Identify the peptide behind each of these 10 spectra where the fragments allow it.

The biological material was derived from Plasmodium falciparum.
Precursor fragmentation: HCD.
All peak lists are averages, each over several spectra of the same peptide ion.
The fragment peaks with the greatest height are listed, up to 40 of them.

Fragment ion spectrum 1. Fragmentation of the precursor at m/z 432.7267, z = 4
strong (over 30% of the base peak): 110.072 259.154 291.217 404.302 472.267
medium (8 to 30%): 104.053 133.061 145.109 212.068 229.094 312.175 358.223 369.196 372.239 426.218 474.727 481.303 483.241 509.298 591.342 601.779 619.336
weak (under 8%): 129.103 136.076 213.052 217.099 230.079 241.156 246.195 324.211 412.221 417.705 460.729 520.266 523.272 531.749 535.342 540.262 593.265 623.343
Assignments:
291.217 y1
404.302 y2
535.342 y3
259.154 b1
372.239 b2
509.298 b3
623.343 b4
312.175 b4²⁺
369.196 b5²⁺
426.218 b6²⁺
483.241 b7²⁺
540.262 b8²⁺
417.705 b6-NH3²⁺
474.727 b7-NH3²⁺
531.749 b8-NH3²⁺
481.303 a3
229.094 NN internal
104.053 immonium M
110.072 immonium H
145.109 whole tag
Proposed peptides: {"[iTRAQ4plex]-NIHNNNNNNMIK[iTRAQ4plex]": "99%"}
Molecular formula: C65[13C]6H118N24[15N]2O22S

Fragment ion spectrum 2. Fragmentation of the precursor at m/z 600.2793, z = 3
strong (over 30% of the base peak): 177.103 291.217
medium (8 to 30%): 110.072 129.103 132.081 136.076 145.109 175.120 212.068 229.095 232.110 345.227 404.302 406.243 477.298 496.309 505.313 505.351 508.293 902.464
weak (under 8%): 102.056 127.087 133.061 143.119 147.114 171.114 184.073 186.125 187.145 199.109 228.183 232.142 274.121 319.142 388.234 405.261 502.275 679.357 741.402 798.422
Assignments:
291.217 y1
477.298 y2
102.056 immonium E
145.109 whole tag
Proposed peptides: {"[iTRAQ4plex]-NNENDDTNNFWK[iTRAQ4plex]": "60%", "other": "40%"}

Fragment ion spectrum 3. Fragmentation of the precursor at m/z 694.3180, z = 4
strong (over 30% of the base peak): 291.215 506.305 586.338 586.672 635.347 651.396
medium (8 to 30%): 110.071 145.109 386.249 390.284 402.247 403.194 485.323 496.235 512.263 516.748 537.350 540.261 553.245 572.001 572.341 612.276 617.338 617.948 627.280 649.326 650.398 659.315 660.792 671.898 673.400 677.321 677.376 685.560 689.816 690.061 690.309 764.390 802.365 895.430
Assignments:
291.215 y1
506.305 y3
635.347 y4
764.390 y5
895.430 y6
516.748 y7²⁺
659.315 y10²⁺
540.261 b3
677.321 b4
403.194 b5²⁺
553.245 b8²⁺
660.792 b10²⁺
627.280 b15³⁺
402.247 y2-NH3
617.338 y4-H2O
512.263 a3
649.326 a4
689.816 p-H2O⁴⁺
690.061 p-NH3⁴⁺
110.071 immonium H
145.109 whole tag
690.309 p-NH3⁴⁺ isotope
Proposed peptides: {"[iTRAQ4plex]-MTYHQGNETNHIGDHMEESQK[iTRAQ4plex]": "99%"}
Molecular formula: C109[13C]6H176N34[15N]2O40S2

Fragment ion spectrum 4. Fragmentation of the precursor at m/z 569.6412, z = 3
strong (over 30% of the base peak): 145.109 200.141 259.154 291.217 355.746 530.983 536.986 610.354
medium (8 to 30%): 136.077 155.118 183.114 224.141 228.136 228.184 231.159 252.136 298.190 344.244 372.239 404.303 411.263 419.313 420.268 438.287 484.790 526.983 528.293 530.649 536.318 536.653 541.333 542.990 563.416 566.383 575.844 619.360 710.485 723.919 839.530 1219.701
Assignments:
291.217 y1
563.416 y2
710.485 y3
355.746 y3²⁺
839.530 y4
420.268 y4²⁺
484.790 y5²⁺
541.333 y6²⁺
259.154 b1
372.239 b2
411.263 y4-H2O²⁺
575.844 y7-H3PO4²⁺
619.360 y8-H3PO4²⁺
528.293 b4-H3PO4
231.159 a1
344.244 a2
536.986 p-H3PO4³⁺
145.109 whole tag
Proposed peptides: {"[iTRAQ4plex]-NLSS[Phospho]LEEFK[iTRAQ4plex]K[iTRAQ4plex]": "90%", "[iTRAQ4plex]-NLS[Phospho]SLEEFK[iTRAQ4plex]K[iTRAQ4plex]": "10%"}
Molecular formula: C65[13C]9H124N16[15N]3O24P

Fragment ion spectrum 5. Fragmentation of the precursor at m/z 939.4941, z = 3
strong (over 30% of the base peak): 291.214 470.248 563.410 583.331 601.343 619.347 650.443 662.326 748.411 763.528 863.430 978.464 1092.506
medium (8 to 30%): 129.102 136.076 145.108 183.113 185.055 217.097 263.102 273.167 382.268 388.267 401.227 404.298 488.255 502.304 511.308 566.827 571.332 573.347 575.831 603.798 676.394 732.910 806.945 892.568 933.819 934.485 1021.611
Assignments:
291.214 y1
563.410 y2
650.443 y3
763.528 y4
382.268 y4²⁺
892.568 y5
1021.611 y6
511.308 y6²⁺
575.831 y7²⁺
619.347 y8²⁺
732.910 y10²⁺
273.167 b1
401.227 b2
488.255 b3
601.343 b4
748.411 b5
863.430 b6
978.464 b7
1092.506 b8
502.304 y6-H2O²⁺
566.827 y7-H2O²⁺
470.248 b3-H2O
583.331 b4-H2O
573.347 a4
933.819 p-NH3³⁺
263.102 FD internal
145.108 whole tag
Proposed peptides: {"[iTRAQ4plex]-QQSLFDDNIFNLSEEELSK[iTRAQ4plex]K[iTRAQ4plex]": "99%"}
Molecular formula: C116[13C]9H198N29[15N]3O41

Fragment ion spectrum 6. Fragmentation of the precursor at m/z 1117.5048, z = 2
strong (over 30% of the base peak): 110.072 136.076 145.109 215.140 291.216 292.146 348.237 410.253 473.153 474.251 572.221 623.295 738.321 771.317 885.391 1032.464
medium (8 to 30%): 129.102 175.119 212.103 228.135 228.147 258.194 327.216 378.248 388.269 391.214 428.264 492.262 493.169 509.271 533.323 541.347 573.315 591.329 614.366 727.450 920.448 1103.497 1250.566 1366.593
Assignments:
291.216 y1
348.237 y2
623.295 y4
738.321 y5
885.391 y6
1032.464 y7
1103.497 y8
1250.566 y9
292.146 b1
391.214 b2
492.262 b3
327.216 b2-CH4SO
428.264 b3-CH4SO
474.251 b3-H2O
591.329 b4-CH4SO
920.448 b7-CH4SO
136.076 immonium Y
145.109 whole tag
Proposed peptides: {"[iTRAQ4plex]-M[Oxidation]VTYVDDFAFFDDC[Carbamidomethyl]GK[iTRAQ4plex]": "98%"}
Molecular formula: C95[13C]6H144N20[15N]2O31S2

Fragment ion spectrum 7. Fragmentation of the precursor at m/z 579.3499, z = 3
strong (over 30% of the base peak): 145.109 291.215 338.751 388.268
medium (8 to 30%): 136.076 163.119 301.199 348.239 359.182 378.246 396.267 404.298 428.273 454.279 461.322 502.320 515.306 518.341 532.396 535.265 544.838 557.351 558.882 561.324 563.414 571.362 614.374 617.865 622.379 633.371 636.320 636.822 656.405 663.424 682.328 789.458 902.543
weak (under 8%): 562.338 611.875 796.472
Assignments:
291.215 y1
563.414 y2
338.751 y3²⁺
396.267 y4²⁺
561.324 y7²⁺
617.865 y8²⁺
502.320 b3
145.109 whole tag
Proposed peptides: {"[iTRAQ4plex]-MIIITNDDIK[iTRAQ4plex]K[iTRAQ4plex]": "99%"}
Molecular formula: C69[13C]9H138N17[15N]3O21S

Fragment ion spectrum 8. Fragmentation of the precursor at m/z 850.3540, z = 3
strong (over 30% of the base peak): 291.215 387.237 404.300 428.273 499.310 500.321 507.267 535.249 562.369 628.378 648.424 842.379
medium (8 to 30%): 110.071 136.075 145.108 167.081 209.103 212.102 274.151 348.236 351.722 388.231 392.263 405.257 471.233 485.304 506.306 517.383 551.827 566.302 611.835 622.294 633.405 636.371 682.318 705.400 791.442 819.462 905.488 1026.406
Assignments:
507.267 y4
622.294 y5
842.379 y7
535.249 b3
682.318 b4
1026.406 b7
136.075 immonium Y
145.108 whole tag
Proposed peptides: {"[iTRAQ4plex]-MMQFNDDLFC[Carbamidomethyl]TC[Carbamidomethyl]GYDNAFR": "90%"}
Molecular formula: C106[13C]3H157N28[15N]O34S4

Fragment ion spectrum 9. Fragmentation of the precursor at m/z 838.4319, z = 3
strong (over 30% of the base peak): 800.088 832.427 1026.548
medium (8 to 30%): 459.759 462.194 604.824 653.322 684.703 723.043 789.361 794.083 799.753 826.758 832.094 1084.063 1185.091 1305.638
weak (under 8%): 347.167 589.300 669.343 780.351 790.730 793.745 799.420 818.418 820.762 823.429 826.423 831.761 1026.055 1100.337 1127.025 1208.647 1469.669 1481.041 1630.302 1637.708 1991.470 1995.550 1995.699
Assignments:
459.759 y6²⁺
1305.638 y9
653.322 y9²⁺
1026.548 y13²⁺
684.703 y13³⁺
1084.063 y14²⁺
723.043 y14³⁺
347.167 b2
462.194 b3
1208.647 b7
604.824 b7²⁺
669.343 b8²⁺
832.427 p-H2O³⁺
Proposed peptides: {"[iTRAQ4plex]-SDDK[iTRAQ4plex]K[iTRAQ4plex]SDEEENIK[iTRAQ4plex]RED": "90%"}
Molecular formula: C92[13C]12H173N27[15N]4O40

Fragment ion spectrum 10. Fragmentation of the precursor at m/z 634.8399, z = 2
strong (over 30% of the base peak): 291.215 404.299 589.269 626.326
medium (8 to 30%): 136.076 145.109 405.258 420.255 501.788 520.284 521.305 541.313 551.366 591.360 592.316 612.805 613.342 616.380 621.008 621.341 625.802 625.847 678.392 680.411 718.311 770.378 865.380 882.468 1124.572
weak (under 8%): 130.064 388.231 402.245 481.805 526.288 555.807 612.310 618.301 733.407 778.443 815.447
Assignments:
291.215 y1
404.299 y2
551.366 y3
680.411 y4
882.468 y6
589.269 b4
718.311 b5
865.380 b6
626.326 p-NH3²⁺
145.109 whole tag
Proposed peptides: {"[iTRAQ4plex]-NQSDEFLK[iTRAQ4plex]": "99%"}
Molecular formula: C50[13C]6H89N13[15N]2O18